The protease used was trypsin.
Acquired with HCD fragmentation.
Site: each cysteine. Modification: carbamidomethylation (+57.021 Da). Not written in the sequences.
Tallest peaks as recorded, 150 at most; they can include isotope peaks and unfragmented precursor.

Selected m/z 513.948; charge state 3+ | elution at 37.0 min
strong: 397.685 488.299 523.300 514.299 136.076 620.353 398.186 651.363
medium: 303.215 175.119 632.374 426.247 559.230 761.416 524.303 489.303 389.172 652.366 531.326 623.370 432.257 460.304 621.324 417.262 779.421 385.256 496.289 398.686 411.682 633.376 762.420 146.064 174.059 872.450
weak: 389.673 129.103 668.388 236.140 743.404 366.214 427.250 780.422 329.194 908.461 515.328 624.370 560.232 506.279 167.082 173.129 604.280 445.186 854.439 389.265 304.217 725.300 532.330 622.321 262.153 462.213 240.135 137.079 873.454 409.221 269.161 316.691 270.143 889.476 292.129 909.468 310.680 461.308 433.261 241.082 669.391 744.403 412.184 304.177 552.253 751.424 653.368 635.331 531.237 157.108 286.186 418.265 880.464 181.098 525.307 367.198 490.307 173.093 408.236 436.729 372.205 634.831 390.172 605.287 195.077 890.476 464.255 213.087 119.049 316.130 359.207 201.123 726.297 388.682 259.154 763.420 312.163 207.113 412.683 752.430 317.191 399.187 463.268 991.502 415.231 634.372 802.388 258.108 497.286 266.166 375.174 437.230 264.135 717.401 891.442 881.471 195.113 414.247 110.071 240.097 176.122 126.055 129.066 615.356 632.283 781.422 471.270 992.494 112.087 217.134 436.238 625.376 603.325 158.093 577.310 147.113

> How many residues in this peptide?
The peptide has 12 residues.

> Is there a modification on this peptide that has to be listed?
Negative.

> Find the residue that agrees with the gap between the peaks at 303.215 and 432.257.
Gap 129.042: glutamate (E), residue mass 129.043.

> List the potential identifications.
RFIAYQETVEKR
Confidence in the match: confident

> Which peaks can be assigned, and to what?
112.09: Imm-R-NH3, 136.08: Imm-Y, 137.08: Imm-Y isotope, 157.11: y1-H2O, 158.09: y1-NH3, 173.13: internal TV-CO, 175.12: y1, 176.12: y1 isotope, 201.12: internal TV, 236.14: b4-NH3²⁺, 240.10: internal QE-H2O, 258.11: internal QE, 264.14: internal YQ-CO, 266.17: y4²⁺, 286.19: y2-NH3, 292.13: internal YQ, 303.22: y2, 304.18: b2, 304.22: y2 isotope, 316.69: y5²⁺, 317.19: y5²⁺ isotope, 372.21: y6-H2O²⁺, 389.27: a3, 414.25: y3-H2O, 415.23: y3-NH3, 417.26: b3, 418.27: b3 isotope, 432.26: y3, 433.26: y3 isotope, 436.24: y7-H2O²⁺, 436.73: y7-NH3²⁺, 437.23: y7-NH3²⁺ isotope, 460.30: a4, 461.31: a4 isotope, 471.27: b4-NH3, 488.30: b4, 489.30: b4 isotope, 490.31: b4 2nd isotope, 531.33: y4, 532.33: y4 isotope, 623.37: a5, 624.37: a5 isotope, 625.38: a5 2nd isotope, 632.37: y5, 633.38: y5 isotope, 651.36: b5, 652.37: b5 isotope, 653.37: b5 2nd isotope, 743.40: y6-H2O, 744.40: y6-H2O isotope, 751.42: a6, 752.43: a6 isotope, 761.42: y6, 762.42: y6 isotope, 763.42: y6 2nd isotope, 779.42: b6, 780.42: b6 isotope, 781.42: b6 2nd isotope, 872.45: y7-NH3, 873.45: y7-NH3 isotope, 880.46: a7, 881.47: a7 isotope, 889.48: y7, 890.48: y7 isotope, 891.44: b7-NH3, 908.46: b7, 909.47: b7 isotope, 991.50: b8-H2O